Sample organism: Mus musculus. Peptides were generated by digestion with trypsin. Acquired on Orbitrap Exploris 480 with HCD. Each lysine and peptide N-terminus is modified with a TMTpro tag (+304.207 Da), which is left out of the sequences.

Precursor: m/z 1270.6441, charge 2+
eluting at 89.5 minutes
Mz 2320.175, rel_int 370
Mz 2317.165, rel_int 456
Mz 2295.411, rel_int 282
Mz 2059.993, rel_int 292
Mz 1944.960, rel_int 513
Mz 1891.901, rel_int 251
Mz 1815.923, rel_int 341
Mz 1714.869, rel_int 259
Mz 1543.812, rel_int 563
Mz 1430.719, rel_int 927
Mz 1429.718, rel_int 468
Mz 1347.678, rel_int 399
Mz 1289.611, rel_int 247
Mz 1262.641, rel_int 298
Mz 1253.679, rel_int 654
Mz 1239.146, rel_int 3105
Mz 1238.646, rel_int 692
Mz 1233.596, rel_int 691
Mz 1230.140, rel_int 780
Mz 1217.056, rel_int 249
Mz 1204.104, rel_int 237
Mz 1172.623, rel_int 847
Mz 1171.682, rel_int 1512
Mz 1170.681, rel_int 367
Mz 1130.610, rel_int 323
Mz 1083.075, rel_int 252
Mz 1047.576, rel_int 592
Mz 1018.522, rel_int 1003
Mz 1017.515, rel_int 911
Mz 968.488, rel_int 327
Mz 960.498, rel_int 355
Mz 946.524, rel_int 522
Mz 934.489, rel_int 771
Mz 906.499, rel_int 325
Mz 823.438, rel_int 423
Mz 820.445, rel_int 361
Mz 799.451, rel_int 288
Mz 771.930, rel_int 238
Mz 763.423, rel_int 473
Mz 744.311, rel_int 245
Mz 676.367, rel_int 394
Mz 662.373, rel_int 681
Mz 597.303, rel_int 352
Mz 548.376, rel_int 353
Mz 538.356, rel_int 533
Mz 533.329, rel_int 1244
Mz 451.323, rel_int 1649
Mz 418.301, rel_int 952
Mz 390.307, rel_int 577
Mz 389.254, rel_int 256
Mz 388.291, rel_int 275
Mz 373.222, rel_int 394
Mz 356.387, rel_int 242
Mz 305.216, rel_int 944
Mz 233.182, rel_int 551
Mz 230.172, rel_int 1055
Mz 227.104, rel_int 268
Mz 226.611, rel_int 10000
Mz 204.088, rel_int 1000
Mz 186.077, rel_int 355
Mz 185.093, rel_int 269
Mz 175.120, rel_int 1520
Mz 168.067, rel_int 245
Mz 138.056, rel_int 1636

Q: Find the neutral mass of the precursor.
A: 2539.274 Da, which is the difference m/z − 1.00728 multiplied by 2.

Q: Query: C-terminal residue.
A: That is arginine (R).

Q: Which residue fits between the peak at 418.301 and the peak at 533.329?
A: The separation is 115.028, consistent with aspartate (D) at residue mass 115.027.

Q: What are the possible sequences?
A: LDETGNLM(ox)ISEGHFASETIR [0.99]

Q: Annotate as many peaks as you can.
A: 175.120 y(1) +R; 389.254 y(3) +TI; 676.367 y(6) +ASE; 823.438 y(7) +F; 960.498 y(8) +H; 1017.515 y(9) +G; 1233.596 y(11) +SE; 418.301 b(1) +L; 533.329 b(2) +D; 662.373 b(3) +E; 763.423 b(4) +T; 820.445 b(5) +G; 934.489 b(6) +N; 1047.576 b(7) +L; 968.488 b(15)++; 1429.718 y(13)-CH4SO; 1130.610 b(8)-CH4SO; 390.307 a(1); 906.499 a(6); 1238.646 p-CH4SO++; 305.216 intact tag; 1018.522 y(9) iso1

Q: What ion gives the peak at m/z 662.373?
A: The peak at m/z 662.373 is b(3): the first 3 residues (LDE), charge 1+.

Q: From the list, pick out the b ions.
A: b1, b2, b3, b4, b5, b6, b7 and b15.